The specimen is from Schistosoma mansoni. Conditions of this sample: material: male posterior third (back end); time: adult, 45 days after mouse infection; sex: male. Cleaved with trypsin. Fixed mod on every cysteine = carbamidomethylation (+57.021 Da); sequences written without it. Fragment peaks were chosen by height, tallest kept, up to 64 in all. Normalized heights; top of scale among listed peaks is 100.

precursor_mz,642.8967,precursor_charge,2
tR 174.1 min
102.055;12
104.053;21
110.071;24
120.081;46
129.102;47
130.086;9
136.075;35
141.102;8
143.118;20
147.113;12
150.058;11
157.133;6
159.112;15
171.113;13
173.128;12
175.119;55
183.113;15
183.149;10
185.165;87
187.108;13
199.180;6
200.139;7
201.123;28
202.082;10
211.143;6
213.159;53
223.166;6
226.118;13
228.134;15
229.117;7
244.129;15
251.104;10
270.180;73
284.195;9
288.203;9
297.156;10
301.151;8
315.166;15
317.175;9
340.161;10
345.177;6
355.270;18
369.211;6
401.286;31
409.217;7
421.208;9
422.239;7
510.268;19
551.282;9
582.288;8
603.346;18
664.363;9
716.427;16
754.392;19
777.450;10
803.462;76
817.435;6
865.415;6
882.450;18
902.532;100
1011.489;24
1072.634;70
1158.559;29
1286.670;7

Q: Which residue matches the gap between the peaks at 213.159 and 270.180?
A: The step is 57.021; glycine (G) has residue mass 57.021 and matches it.

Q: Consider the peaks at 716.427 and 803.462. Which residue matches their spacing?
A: Peak-to-peak difference 87.035; matches serine (S), residue mass 87.032.

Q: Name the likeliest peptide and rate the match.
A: VLGIVSLSDILR - 0.99

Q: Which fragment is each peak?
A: 143.118 = LG-28 internal, 159.112 = VS-28 internal, 171.113 = LG internal, 173.128 = SL-28 internal, 175.119 = y1, 183.113 = SL-18 internal, 185.165 = a2, 187.108 = VS internal, 201.123 = SL internal, 213.159 = b2, 229.117 = DI internal, 270.180 = b3, 284.195 = LGI internal, 288.203 = y2, 401.286 = y3, 603.346 = y5, 716.427 = y6, 803.462 = y7, 902.532 = y8, 1072.634 = y10
Probably mixed in: INSVIDKFEQIMTAYR [z=3] - 228.134 = b2, 315.166 = b3, 409.217 = y3, 510.268 = y4, 754.392 = y6, 882.450 = y7, 1011.489 = y8, 1158.559 = y9